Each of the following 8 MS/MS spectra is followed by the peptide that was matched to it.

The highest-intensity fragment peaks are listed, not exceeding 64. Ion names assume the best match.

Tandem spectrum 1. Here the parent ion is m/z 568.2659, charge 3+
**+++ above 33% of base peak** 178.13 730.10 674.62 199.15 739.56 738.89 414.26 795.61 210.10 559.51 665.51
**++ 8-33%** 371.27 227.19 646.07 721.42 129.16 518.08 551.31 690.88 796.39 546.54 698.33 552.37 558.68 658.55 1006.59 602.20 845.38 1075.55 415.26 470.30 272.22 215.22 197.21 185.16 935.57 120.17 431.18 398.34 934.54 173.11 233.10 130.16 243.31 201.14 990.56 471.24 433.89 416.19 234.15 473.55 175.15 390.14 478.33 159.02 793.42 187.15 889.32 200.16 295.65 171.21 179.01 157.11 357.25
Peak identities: imm(F) 120.17 | y(1)-H2O 157.11 | y(1) 175.15 | a(2) 199.15 | b(2) 227.19 | y(11) 3+ 431.18 | y(10) 2+ 602.20 | y(11) 2+ 646.07 | y(12) 2+ 674.62 | y(5) 698.33 | y(13) 2+ 738.89 | y(14) 2+ 795.61 | y(6) 845.38 | y(8) 1075.55
Best match: ILEGSGATEFHC[+125.0477]SAR
Confidence: probable
Other contenders: -

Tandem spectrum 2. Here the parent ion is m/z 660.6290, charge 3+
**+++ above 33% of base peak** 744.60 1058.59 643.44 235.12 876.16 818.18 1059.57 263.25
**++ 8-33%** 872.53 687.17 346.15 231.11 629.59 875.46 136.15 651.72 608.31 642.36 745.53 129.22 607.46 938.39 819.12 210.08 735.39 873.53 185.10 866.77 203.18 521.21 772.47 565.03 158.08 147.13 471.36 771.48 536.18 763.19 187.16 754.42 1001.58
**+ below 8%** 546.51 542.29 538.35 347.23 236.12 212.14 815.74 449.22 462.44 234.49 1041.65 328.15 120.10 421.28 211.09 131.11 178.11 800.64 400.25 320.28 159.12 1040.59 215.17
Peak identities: imm(F) 120.10 | y(1) 147.13 | y(6) 2+ 421.28 | b(5)-H2O 538.35 | y(4) 607.46 | b(14) 2+ 687.17 | b(7) 754.42
Best match: LPDDDPTAVAGSFSC[+125.0477]TMK
Confidence: probable
Other contenders: -

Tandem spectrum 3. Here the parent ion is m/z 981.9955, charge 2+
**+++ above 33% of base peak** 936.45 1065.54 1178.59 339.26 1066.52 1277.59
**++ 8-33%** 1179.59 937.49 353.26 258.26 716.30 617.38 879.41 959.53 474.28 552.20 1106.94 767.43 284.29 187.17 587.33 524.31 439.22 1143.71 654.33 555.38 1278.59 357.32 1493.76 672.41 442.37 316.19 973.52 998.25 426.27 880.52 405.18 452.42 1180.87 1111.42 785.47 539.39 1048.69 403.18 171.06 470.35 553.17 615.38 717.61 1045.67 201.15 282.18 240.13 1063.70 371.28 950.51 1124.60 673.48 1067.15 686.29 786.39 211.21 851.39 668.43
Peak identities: b(2) 171.06 | b(3) 284.29 | b(4)-H2O 353.26 | b(4) 371.28 | y(2) 403.18 | a(5) 442.37 | b(5) 470.35 | y(3) 474.28 | b(6)-H2O 539.39 | y(4) 587.33 | b(7)-H2O 668.43 | b(7) 686.29 | y(5) 716.30 | b(8)-H2O 767.43 | b(8) 785.47 | y(6) 879.41 | y(7) 936.45 | y(7) M+1 937.49 | y(8) 1065.54 | y(8) M+1 1066.52 | y(9) 1178.59 | y(9) M+1 1179.59 | y(10) 1277.59 | y(10) M+1 1278.59 | y(12) 1493.76
Best match: IGLSVSEVIEGYEIAC[+125.0477]R
Confidence: probable
Other contenders: -

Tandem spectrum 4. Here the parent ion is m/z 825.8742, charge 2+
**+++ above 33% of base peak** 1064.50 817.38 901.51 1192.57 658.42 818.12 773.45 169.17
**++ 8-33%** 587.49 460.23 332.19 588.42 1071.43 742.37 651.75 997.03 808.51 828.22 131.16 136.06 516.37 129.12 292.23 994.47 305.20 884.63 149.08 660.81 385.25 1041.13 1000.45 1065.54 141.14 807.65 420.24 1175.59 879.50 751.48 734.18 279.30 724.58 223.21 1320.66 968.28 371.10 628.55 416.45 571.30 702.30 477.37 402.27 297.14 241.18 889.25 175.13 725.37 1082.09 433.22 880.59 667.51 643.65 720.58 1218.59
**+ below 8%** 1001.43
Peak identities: a(1) or y(1)-H2O 129.12 | y(3) 305.20 | b(3) 385.25 | y(4) 433.22 | b(5) 742.37 | b(7) 1000.45 | b(7) M+1 1001.43 | b(8) 1071.43 | b(9) 1218.59
Best match: RLDEC[+125.0477]EEAFQGTK
Confidence: probable
Other contenders: -

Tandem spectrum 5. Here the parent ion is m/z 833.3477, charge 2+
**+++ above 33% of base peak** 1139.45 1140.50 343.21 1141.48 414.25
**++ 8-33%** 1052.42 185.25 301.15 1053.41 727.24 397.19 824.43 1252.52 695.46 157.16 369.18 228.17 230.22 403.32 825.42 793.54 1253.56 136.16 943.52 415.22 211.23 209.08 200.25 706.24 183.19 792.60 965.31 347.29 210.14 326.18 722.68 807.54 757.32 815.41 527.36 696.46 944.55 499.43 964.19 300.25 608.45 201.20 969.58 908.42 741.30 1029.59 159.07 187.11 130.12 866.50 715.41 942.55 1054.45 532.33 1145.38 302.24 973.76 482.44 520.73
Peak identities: imm(Y) 136.16 | y(1)-H2O 157.16 | a(2) 200.25 | b(2)-NH3 211.23 | b(2) 228.17 | b(3)-NH3 326.18 | b(3) 343.21 | b(4)-NH3 397.19 | y(2) 403.32 | b(4) 414.25 | a(5) 499.43 | b(5) 527.36 | y(3) 532.33 | y(4) 695.46 | y(4) M+1 696.46 | a(8) 943.52 | y(6) 1052.42 | y(6) M+1 1053.41 | y(7) 1139.45 | y(7) M+1 1140.50 | y(8) 1252.52 | y(8) M+1 1253.56
Best match: INDALSC[+125.0477]EYEC[+125.0477]R
Confidence: probable
Other contenders: -

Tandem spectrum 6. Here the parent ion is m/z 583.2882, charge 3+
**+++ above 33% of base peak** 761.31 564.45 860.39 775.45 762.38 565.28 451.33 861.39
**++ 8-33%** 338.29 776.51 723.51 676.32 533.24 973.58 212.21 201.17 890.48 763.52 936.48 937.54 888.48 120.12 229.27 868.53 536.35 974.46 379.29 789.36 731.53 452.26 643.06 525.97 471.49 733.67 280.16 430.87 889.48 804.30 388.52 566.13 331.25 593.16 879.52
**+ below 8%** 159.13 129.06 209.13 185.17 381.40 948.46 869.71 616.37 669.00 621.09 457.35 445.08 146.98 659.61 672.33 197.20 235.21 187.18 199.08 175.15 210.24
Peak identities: y(1)-H2O 129.06 | y(1) 146.98 | y(2)-NH3 201.17 | b(2) 209.13 | b(6) 2+ 331.25 | b(3) 338.29 | b(7)-H2O 2+ 379.29 | y(5) 2+ 381.40 | b(7) 2+ 388.52 | y(6) 2+ 430.87 | b(8) 2+ 445.08 | b(4) 451.33 | b(4) M+1 452.26 | y(4) 533.24 | b(5) 564.45 | b(5) M+1 565.28 | y(9) 2+ 593.16 | y(5) 761.31 | y(5) M+1 762.38 | b(7) 775.45 | b(7) M+1 776.51 | y(6) 860.39 | y(6) M+1 861.39 | b(8) 888.48 | b(8) M+1 889.48 | y(7) 973.58 | y(7) M+1 974.46
Best match: AHEILPNLVC[+125.0477]C[+125.0477]SAK
Confidence: probable
Other contenders: -

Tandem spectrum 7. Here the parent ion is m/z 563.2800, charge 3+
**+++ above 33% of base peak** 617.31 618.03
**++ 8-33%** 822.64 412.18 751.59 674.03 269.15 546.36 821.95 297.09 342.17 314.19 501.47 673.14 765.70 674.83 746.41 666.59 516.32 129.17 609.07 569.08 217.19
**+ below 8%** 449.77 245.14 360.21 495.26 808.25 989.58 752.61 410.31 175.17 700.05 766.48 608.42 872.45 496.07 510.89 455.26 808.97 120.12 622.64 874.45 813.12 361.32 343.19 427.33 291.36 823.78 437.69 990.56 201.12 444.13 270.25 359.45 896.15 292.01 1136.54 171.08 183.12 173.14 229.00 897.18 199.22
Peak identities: imm(F) 120.12 | y(1) 175.17 | a(1) 201.12 | a(2) 314.19 | b(2) 342.17 | y(10) 3+ 412.18 | a(3) 427.33 | y(7) 2+ 437.69 | b(3) 455.26 | y(8) 2+ 495.26 | y(4) 516.32 | y(9) 2+ 569.08 | y(5) 617.31 | y(11) 2+ 674.03 | y(6) 746.41 | y(7) 874.45 | y(8) 989.58 | y(8) M+1 990.56 | y(9) 1136.54
Best match: C[+125.0477]ILPFDKETGFHR
Confidence: probable
Other contenders: -

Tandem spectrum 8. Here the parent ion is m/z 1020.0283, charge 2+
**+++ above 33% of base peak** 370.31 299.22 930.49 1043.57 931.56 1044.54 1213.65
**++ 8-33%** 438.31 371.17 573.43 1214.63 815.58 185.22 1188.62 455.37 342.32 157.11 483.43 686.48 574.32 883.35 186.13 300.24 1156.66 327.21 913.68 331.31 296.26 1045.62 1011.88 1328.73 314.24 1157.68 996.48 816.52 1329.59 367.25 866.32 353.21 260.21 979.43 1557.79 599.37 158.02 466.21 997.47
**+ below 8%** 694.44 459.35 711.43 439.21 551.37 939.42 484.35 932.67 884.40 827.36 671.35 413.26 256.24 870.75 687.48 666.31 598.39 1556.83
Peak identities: a(2) 157.11 | b(2) 185.22 | y(2) 260.21 | b(3) 299.22 | y(3)-NH3 314.24 | y(3) 331.31 | a(4) 342.32 | b(4)-NH3 353.21 | b(4) 370.31 | b(4) M+1 371.17 | a(5) 455.37 | y(4) 459.35 | b(5)-NH3 466.21 | b(5) 483.43 | b(5) M+1 484.35 | y(5) 573.43 | y(11)-H2O 2+ 598.39 | y(6) 686.48 | y(6) M+1 687.48 | b(6)-NH3 694.44 | b(6) 711.43 | y(7) 815.58 | y(7) M+1 816.52 | b(8)-NH3 866.32 | b(8) 883.35 | b(8) M+1 884.40 | y(8) 930.49 | y(8) M+1 931.56 | b(9)-NH3 979.43 | b(9) 996.48 | precursor-NH3 2+ 1011.88 | y(9) 1043.57 | y(9) M+1 1044.54 | y(10) 1156.66 | y(10) M+1 1157.68 | y(11) 1213.65 | y(11) M+1 1214.63 | y(12) 1328.73 | y(12) M+1 1329.59 | y(13) 1556.83
Best match: ALNALC[+125.0477]DGLIDELNQALK
Confidence: probable
Other contenders: -

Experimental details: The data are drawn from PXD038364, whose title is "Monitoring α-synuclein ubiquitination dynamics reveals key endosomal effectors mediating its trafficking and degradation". The sample was prepared from Homo sapiens. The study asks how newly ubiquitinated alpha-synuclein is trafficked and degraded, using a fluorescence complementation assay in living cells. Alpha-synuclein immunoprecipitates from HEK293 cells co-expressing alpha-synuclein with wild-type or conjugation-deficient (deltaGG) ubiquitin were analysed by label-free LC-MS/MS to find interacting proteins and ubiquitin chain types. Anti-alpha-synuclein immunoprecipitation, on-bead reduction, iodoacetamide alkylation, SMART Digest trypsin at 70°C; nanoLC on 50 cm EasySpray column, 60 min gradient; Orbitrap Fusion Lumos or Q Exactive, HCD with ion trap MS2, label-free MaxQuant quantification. The digesting enzyme was trypsin. MS2 resolution: low (0.5 m/z tolerance).